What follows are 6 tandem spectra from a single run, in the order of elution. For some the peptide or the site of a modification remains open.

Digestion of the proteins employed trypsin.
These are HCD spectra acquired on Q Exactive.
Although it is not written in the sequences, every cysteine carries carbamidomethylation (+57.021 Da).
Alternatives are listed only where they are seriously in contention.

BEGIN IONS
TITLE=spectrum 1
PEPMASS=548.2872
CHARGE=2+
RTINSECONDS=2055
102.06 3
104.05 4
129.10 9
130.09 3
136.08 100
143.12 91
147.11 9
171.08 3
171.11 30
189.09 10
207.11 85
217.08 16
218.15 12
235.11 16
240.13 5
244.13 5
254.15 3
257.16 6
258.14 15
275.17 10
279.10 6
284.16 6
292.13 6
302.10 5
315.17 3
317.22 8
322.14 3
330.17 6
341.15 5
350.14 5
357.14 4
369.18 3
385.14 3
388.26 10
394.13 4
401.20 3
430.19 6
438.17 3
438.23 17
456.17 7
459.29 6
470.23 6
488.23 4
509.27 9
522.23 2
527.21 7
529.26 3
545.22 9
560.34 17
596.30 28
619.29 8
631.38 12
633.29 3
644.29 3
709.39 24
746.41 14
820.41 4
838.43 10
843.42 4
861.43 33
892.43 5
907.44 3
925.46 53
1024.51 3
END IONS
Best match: AVSELSAYQK
Reliability: very high
Elemental formula: C48H78N12O17
Calculated monoisotopic mass: 1094.5608 Da
Fragment matches:
  147.11 y1 +K
  275.17 y2 +Q
  438.23 y3 +Y
  509.27 y4 +A
  596.30 y5 +S
  709.39 y6 +L
  838.43 y7 +E
  925.46 y8 +S
  171.11 b2 +AV
  258.14 b3 +S
  129.10 y1-18
  130.09 y1-17
  257.16 y2-18
  240.13 b3-18
  369.18 b4-18
  143.12 a2
  189.09 int(SE-28)
  207.11 int(AY-28)
  217.08 int(SE)
  235.11 int(AY)
  292.13 int(YQ)
  322.14 int(SAY)
  330.17 int(SEL)
  401.20 int(ELSA)
  102.06 imm. E
  136.08 imm. Y

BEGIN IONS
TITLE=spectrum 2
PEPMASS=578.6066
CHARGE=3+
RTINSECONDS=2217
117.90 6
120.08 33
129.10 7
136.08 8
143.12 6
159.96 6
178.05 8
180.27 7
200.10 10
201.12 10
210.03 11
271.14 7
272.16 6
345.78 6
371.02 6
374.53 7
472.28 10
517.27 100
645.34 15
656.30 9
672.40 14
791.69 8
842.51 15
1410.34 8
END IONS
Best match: VTTEDPANNFQPSTGR
Reliability: low
Fragment matches:
  517.27 y5
  645.34 y6 +Q
  201.12 b2 +VT
  120.08 imm. F

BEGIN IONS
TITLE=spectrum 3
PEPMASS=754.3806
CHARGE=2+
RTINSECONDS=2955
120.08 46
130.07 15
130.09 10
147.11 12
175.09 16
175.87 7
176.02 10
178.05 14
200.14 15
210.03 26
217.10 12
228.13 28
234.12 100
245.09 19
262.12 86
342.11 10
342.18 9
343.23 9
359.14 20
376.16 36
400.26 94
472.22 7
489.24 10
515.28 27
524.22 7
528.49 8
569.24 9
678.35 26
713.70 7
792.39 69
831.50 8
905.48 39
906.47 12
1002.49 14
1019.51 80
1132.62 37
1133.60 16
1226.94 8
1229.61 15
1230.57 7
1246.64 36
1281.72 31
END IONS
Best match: NFNLNINYDGPVK
Reliability: very high
Elemental formula: C68H102N18O21
Calculated monoisotopic mass: 1506.7467 Da
Fragment matches:
  147.11 y1 +K
  343.23 y3 +PV
  400.26 y4 +G
  515.28 y5 +D
  678.35 y6 +Y
  792.39 y7 +N
  905.48 y8 +I
  1019.51 y9 +N
  1132.62 y10 +L
  1246.64 y11 +N
  262.12 b2 +NF
  376.16 b3 +N
  489.24 b4 +L
  130.09 y1-17
  1002.49 y9-17
  1229.61 y11-17
  245.09 b2-17
  359.14 b3-17
  472.22 b4-17
  234.12 a2
  200.14 int(NL-28)
  228.13 int(NL)
  342.18 int(NLN)
  120.08 imm. F

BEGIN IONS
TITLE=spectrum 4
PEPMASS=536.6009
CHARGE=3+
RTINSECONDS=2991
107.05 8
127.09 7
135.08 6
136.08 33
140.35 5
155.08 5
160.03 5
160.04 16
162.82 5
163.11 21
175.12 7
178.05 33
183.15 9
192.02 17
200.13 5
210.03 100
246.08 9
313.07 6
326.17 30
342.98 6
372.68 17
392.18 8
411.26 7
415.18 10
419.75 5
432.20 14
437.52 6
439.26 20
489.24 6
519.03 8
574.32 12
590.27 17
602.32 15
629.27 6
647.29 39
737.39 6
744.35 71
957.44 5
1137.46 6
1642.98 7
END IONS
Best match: PIDLYYVPGSAPCR
Reliability: very high
Elemental formula: C73H110N18O21S
Calculated monoisotopic mass: 1606.7814 Da
Fragment matches:
  175.12 y1 +R
  432.20 y3 +PC
  590.27 y5 +SA
  647.29 y6 +G
  744.35 y7 +P
  372.68 y7^2
  326.17 b3 +PID
  439.26 b4 +L
  602.32 b5 +Y
  415.18 y3-17
  183.15 a2
  411.26 a4
  127.09 int(PG-28)
  155.08 int(PG)
  392.18 int(DLY)
  136.08 imm. Y

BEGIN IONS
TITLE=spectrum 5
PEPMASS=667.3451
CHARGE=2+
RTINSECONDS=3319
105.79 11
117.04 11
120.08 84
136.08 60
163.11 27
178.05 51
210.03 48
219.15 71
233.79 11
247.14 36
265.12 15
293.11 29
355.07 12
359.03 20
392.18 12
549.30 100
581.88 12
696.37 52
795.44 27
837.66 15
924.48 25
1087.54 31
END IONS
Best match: VFYEVFPASFK
Reliability: very high
Elemental formula: C68H92N12O16
Calculated monoisotopic mass: 1332.6754 Da
Fragment matches:
  549.30 y5
  696.37 y6 +F
  795.44 y7 +V
  924.48 y8 +E
  1087.54 y9 +Y
  247.14 b2 +VF
  219.15 a2
  265.12 int(YE-28)
  293.11 int(YE)
  392.18 int(YEV)
  120.08 imm. F
  136.08 imm. Y

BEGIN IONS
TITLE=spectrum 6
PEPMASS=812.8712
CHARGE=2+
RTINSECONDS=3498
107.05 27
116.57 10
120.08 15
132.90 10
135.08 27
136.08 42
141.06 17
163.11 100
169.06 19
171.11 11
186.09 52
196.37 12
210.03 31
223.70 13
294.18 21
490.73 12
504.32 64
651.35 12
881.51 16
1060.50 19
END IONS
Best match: ANYDTDFFM[+15.9949]PIFK
Reliability: high
Elemental formula: C77H105N15O22S
Calculated monoisotopic mass: 1623.7279 Da
Fragment matches:
  294.18 y2 +FK
  504.32 y4 +PI
  651.35 y5 +M[+15.9949]
  186.09 b2 +AN
  169.06 b2-17
  120.08 imm. F
  136.08 imm. Y